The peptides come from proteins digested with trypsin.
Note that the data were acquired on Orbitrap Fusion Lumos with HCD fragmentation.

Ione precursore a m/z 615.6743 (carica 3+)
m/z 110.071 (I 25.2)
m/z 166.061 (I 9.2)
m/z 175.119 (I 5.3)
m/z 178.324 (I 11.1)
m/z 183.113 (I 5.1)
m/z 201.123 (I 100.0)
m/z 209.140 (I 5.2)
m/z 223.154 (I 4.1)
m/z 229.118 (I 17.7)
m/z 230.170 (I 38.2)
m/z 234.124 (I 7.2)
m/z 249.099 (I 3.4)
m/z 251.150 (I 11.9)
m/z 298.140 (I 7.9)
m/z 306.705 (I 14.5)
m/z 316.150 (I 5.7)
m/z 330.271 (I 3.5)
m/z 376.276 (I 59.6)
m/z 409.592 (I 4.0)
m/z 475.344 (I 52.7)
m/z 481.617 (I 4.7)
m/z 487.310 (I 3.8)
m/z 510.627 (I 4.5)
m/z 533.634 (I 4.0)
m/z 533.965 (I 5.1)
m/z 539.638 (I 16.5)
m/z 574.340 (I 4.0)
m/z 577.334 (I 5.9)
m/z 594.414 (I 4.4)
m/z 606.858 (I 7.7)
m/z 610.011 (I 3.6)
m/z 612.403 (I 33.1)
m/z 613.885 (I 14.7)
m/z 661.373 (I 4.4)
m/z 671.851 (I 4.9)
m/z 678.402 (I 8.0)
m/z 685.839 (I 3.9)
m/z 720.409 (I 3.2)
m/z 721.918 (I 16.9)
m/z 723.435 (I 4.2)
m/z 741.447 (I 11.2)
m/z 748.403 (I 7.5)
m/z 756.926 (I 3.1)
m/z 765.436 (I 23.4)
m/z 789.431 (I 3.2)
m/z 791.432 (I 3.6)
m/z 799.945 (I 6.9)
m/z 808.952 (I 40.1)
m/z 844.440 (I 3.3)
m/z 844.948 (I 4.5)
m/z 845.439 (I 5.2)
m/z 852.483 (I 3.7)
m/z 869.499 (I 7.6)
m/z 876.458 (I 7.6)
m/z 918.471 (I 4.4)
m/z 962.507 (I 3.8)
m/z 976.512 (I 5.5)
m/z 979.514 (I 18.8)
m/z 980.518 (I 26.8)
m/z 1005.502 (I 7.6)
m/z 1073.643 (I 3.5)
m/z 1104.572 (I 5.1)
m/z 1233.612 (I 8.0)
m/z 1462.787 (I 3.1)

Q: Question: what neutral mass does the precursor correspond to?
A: 1844.001 Da, where the mass equals 3 times (m/z − 1.00728).

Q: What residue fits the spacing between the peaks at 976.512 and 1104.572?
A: With a residue mass of 128.059, glutamine (Q) matches the gap of 128.060.

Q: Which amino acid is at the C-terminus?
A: The residue is lysine (K).

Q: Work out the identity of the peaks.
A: 201.123 a2, 376.276 y1, 475.344 y2, 808.952 y10++, 230.170 cleaved tag, 612.403 y3, 110.071 immonium H, 765.436 y9++, 229.118 b2, 721.918 y8++, 539.638 y10+++, 613.885 y6++, 306.705 y3++, 741.447 y4, 1233.612 b9, 678.402 y7++, 298.140 b3-H2O, 869.499 y5, 799.945 y10-H2O++, 577.334 y11+++, 316.150 b3, 976.512 b7, 1104.572 b8, 510.627 y9+++, 661.373 internal SSEK[TMT6plex], 723.435 y4-H2O, 574.340 internal SEK[TMT6plex], 685.839 b10++, 487.310 internal EK[TMT6plex], 852.483 y5-NH3, 756.926 y9-NH3++

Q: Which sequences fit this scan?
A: DLSSSEK[TMT6plex]QEHVK[TMT6plex]
Conf.: near certain